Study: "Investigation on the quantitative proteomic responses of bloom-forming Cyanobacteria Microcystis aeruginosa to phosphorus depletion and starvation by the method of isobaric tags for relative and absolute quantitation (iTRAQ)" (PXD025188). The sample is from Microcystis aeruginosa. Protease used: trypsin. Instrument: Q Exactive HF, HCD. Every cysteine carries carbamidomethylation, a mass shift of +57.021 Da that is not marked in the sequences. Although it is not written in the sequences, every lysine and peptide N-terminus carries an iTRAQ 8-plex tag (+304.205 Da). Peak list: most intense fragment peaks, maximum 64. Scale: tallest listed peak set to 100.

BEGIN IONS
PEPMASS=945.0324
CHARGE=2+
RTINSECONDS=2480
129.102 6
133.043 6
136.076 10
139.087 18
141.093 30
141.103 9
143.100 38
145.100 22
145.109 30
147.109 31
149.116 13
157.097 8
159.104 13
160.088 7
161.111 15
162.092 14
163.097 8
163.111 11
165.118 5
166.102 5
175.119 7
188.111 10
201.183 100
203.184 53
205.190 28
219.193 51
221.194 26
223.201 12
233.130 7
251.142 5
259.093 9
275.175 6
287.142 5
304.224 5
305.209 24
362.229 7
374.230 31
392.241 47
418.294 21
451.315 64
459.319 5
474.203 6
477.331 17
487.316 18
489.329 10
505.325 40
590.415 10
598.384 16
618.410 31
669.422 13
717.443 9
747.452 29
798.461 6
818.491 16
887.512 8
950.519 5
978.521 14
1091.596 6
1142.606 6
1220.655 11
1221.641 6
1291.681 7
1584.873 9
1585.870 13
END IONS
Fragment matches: 451.315 is y1 +K, 598.384 is y2 +F, 669.422 is y3 +A, 798.461 is y4 +E, 1142.606 is y7 +ACL, 392.241 is b1 +S, 505.325 is b2 +L, 618.410 is b3 +I, 747.452 is b4 +E, 818.491 is b5 +A, 978.521 is b6 +C, 1091.596 is b7 +L, 1220.655 is b8 +E, 1291.681 is b9 +A, 487.316 is b2-H2O, 477.331 is a2, 590.415 is a3, 950.519 is a6, 474.203 is internal IEAC, 133.043 is C(cam) immonium, 305.209 is tag ion
Potential peptides:
* SLIEACLEAFK: firm
Mass error: -4.6 ppm | Explained intensity: 35% | Cleavages seen: 10 of 10 | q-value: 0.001 | Source protein: Phosphoribosylformylglycinamidine synthase subunit PurL (purL, B0JV28) | Neutral mass: 1888.050 Da | Order taken from the database: none